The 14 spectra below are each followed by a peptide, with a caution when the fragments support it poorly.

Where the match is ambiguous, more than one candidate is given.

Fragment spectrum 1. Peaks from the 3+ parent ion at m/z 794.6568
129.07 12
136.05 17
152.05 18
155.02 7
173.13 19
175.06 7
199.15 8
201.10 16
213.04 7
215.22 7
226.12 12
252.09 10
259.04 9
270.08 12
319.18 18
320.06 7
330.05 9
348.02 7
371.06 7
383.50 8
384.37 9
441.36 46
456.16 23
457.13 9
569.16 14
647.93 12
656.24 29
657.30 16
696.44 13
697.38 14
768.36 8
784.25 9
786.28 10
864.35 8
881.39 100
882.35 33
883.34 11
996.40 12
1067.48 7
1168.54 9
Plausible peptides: unidentified

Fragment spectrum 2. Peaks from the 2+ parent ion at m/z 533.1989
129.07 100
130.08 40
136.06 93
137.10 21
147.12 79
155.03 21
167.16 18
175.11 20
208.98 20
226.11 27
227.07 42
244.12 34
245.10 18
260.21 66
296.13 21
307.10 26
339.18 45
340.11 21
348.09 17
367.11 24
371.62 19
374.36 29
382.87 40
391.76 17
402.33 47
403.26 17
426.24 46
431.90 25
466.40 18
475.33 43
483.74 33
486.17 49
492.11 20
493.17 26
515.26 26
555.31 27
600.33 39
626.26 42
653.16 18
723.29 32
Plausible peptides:
* SSS[Phospho]AS[Phospho]PELK	tentative
* S[Phospho]SSAS[Phospho]PELK	doubtful
* SS[Phospho]SAS[Phospho]PELK	doubtful
Assignments under the best match: 129.07 y1-H2O, 147.12 y1 or a2, 260.21 y2, 486.17 y4, 626.26 y6-H3PO4, 244.12 b3-H3PO4, 483.74 parent-H3PO4^2, 555.31 y5-H3PO4, 175.11 b2, 653.16 y5

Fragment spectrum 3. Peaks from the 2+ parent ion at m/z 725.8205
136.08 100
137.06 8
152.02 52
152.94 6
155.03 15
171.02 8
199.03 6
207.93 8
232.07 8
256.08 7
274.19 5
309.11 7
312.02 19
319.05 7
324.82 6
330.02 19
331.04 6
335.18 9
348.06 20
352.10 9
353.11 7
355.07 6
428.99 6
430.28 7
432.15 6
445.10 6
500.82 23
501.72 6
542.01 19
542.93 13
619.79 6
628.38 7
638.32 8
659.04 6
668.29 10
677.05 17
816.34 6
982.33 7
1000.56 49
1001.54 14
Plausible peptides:
* PGPTPSGTNVGS[Phospho]SGR	tentative
* PGPTPSGTNVGSS[Phospho]GR	doubtful
Assignments under the best match: 1000.56 y11-H3PO4, 500.82 y11-H3PO4^2, 155.03 b2, 1001.54 y11-H3PO4 13C, 668.29 y14-H2O^2, 335.18 b4-H2O, 232.07 y2, 353.11 b4, 628.38 y14-H3PO4^2, 319.05 y3, 432.15 b5-H2O, 445.10 y5-H3PO4, 816.34 y9-H3PO4

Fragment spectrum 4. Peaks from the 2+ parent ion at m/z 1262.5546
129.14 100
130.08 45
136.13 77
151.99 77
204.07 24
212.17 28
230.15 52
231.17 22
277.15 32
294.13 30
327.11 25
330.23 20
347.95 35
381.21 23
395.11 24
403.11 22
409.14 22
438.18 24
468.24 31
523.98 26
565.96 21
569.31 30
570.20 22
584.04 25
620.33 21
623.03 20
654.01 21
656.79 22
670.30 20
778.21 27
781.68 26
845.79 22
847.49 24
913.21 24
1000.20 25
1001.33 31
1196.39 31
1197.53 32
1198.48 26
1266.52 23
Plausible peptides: unassigned

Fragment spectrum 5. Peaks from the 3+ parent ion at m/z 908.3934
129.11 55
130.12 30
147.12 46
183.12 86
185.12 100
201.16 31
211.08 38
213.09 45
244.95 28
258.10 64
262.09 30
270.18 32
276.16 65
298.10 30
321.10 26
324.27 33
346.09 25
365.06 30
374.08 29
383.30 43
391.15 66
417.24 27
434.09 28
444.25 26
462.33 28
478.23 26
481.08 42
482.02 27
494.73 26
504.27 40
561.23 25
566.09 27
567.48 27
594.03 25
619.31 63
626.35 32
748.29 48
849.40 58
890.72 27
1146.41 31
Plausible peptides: no reliable match

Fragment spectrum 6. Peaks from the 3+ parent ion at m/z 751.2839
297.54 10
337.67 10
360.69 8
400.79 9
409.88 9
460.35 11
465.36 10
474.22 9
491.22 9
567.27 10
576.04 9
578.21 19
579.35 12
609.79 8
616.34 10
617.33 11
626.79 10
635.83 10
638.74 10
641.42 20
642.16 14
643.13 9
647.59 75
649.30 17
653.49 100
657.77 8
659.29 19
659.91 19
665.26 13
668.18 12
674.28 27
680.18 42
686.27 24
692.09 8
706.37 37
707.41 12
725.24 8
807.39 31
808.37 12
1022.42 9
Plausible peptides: unknown

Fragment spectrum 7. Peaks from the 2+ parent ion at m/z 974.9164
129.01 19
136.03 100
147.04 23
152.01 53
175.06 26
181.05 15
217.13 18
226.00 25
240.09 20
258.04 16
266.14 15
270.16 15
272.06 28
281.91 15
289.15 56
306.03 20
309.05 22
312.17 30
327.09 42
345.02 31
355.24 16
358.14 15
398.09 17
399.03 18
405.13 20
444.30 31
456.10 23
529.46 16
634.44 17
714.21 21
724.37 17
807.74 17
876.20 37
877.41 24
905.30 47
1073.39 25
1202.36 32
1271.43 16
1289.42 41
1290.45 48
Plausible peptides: no peptide assigned

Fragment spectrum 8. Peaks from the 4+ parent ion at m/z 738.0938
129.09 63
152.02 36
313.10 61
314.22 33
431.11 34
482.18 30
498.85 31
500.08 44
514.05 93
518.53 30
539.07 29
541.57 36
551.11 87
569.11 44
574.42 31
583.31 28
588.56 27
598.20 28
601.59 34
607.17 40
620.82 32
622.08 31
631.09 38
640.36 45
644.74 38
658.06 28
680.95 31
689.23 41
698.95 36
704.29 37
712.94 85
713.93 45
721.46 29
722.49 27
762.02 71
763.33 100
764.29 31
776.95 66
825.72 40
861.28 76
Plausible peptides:
* RSS[Phospho]PSNRPPDGPGHQPAAAKPPS[Phospho]PAQGK	leaning
* RS[Phospho]SPSNRPPDGPGHQPAAAKPPS[Phospho]PAQGK	doubtful
Assignments under the best match: 763.33 y8-H3PO4, 861.28 y8, 762.02 b14^2 or b22^3, 776.95 b15-H3PO4^2, 129.09 a1 or y1-H2O, 313.10 b3-H3PO4, 500.08 y5, 825.72 b15^2 or b16-H3PO4^2, 541.57 y16^3, 539.07 b10-H3PO4^2, 598.20 b18-H3PO4^3, 583.31 b16^3

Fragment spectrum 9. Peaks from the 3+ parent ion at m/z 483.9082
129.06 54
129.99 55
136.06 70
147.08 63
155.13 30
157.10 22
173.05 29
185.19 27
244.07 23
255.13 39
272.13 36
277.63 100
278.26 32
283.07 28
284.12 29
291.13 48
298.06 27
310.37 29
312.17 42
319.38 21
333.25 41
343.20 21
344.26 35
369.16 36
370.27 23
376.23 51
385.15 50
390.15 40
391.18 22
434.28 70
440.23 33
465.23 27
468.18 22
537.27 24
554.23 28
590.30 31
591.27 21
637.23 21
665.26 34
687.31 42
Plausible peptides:
* DRPVS[Phospho]QPSLVGSK	confident
Assignments: 147.08 y1, 129.06 y1-H2O, 291.13 y3, 687.31 y7, 333.25 b6-H3PO4^2, 390.15 y4, 369.16 b3, 272.13 b2, 344.26 y7^2, 665.26 b6-H3PO4, 590.30 y6, 185.19 b3^2, 465.23 b8-H2O^2, 537.27 b5-H3PO4, 244.07 a2, 468.18 b4

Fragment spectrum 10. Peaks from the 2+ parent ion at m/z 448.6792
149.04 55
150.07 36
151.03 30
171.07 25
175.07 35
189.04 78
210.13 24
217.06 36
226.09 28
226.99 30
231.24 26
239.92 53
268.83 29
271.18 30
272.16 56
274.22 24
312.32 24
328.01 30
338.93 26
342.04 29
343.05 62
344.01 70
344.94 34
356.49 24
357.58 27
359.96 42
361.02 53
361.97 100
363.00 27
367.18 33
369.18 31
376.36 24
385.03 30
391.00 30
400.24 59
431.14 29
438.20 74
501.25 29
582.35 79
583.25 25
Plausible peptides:
* SEGSPS[Phospho]PR	fairly confident
* SEGS[Phospho]PSPR	doubtful
Assignments under the best match: 582.35 y6-H3PO4, 189.04 a2, 438.20 y4-H3PO4, 272.16 y2, 361.02 b4, 217.06 b2, 175.07 y1, 268.83 y4^2, 583.25 y6-H3PO4 13C, 274.22 b3, 312.32 y5^2

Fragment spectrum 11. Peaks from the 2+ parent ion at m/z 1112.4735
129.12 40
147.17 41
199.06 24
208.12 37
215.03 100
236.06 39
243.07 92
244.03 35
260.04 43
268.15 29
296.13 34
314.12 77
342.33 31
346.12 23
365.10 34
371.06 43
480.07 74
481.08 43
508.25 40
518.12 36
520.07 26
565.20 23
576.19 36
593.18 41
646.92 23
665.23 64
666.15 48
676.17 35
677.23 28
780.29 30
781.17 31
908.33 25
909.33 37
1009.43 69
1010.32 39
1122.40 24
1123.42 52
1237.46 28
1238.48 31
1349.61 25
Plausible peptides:
* ELALS[Phospho]S[Phospho]PEDLTQDFEELK	confident
Assignments: 215.03 a2, 243.07 b2, 314.12 b3, 1009.43 y8, 665.23 y5, 260.04 y2, 147.17 y1, 129.12 y1-H2O, 1010.32 y8 13C, 518.12 y4, 576.19 b5-H2O, 296.13 b3-H2O, 780.29 y6, 1237.46 y10, 1349.61 y11-NH3, 908.33 y7, 1122.40 y9

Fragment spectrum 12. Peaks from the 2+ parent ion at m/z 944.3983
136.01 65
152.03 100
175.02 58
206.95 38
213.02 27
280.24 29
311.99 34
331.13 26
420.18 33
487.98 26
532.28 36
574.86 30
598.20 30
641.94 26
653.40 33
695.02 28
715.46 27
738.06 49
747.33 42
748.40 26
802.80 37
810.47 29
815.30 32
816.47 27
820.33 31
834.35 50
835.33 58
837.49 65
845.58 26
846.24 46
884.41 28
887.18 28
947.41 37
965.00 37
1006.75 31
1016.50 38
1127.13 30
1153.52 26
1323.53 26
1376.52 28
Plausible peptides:
* T[Phospho]PVASTHS[Phospho]ISSATTPDR	leaning
* T[Phospho]PVAS[Phospho]THSISSATTPDR	doubtful
* TPVAS[Phospho]THS[Phospho]ISSATTPDR	doubtful
* T[Phospho]PVAST[Phospho]HSISSATTPDR	doubtful
Assignments under the best match: 175.02 y1, 834.35 y8, 747.33 y7, 1016.50 y10-H3PO4, 947.41 y9, 280.24 b3-H3PO4, 487.98 y4, 1153.52 y11-H3PO4

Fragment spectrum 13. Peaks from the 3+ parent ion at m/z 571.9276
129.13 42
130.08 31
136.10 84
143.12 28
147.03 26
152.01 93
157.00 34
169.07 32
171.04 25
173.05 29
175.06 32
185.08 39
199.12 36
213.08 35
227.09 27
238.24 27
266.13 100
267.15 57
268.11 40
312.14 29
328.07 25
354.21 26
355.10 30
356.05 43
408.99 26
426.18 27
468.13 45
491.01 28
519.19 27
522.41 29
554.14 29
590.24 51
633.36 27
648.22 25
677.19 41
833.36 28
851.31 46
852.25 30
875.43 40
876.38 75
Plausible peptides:
* SS[Phospho]TPLPTVSSSAENTR	tentative
* S[Phospho]STPLPTVSSSAENTR	doubtful
* SST[Phospho]PLPTVSSSAENTR	doubtful
Assignments under the best match: 590.24 y5, 851.31 y8, 468.13 b5-H3PO4, 356.05 b3, 677.19 y6, 157.00 b2-H3PO4 or y1-H2O, 175.06 y1, 852.25 y8 13C, 355.10 b4-H3PO4, 833.36 y8-H2O, 519.19 y4, 426.18 y8^2, 227.09 a2 or b4^2, 328.07 a3

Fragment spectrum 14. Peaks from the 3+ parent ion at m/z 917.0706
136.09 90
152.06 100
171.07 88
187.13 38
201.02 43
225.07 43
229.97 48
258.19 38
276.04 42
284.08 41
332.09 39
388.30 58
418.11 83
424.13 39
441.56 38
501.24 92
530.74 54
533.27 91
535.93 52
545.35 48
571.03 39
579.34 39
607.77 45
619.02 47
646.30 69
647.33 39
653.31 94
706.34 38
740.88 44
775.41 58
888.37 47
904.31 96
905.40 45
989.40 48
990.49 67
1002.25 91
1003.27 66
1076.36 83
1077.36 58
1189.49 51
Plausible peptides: not identified

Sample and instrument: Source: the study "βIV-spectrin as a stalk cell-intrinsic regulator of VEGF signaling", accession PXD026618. Species sampled: Mus musculus. Instrument of acquisition: Orbitrap Fusion Lumos. Fragment m/z values are accurate only to about 0.5.